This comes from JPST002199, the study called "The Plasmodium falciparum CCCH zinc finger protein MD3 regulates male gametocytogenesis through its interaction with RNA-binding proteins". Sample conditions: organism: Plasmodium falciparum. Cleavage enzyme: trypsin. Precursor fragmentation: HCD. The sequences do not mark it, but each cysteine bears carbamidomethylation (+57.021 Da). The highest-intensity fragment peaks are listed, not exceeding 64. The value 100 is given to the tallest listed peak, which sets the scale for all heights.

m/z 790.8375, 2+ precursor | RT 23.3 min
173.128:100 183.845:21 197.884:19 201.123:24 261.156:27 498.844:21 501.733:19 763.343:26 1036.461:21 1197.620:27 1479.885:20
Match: SLNDDCLNMEQNK
ID confidence: 0.90
Modified residues: only the fixed ones
Formula: C61H101N19O26S2
Monoisotopic mass: 1579.6607 Da
Share of listed intensity explained: 61%
Bonds covered: 4 of 12
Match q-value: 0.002
Measured neutral mass: 1579.660 Da
Assigned peaks: 173.13 a2; 201.12 b2; 261.16 y2; 763.34 y6; 1036.46 y8